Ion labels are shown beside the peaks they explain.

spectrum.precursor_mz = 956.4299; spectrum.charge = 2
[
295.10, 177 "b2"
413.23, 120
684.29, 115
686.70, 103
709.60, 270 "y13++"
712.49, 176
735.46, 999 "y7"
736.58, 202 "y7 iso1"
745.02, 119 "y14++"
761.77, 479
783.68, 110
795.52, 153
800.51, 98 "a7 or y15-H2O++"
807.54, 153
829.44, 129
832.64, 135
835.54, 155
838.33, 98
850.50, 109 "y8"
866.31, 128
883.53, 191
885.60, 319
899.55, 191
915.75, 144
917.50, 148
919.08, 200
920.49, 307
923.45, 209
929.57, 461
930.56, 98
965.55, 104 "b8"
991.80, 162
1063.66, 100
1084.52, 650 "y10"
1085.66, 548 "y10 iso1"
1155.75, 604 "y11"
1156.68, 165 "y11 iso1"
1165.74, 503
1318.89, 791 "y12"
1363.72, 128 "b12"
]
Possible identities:
- MYEAVYAHPDGESTVSR	0.99
Molecular formula: C82H122N22O29S; Monoisotopic mass: 1910.8469 Da; Intensity explained: 49%; Bond coverage: 10 of 16; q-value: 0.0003; From protein: Ribonuclease P protein component 3 (rnp3, A0A8T5D078); Stretches of unproven order: M1-Y2, G11-E12, S13-R17

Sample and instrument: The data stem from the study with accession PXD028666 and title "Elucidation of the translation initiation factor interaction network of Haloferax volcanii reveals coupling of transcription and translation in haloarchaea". Sample: Haloferax volcanii. Sample conditions: material: cytoplasmic extract, nickel affinity eluate; extract: His6-tag co-affinity isolation, tryptic digest. Enzyme used for proteolysis: trypsin. MS instrument: LTQ Orbitrap Velos | fragmentation: CID. MS2 resolution: low (0.5 m/z tolerance).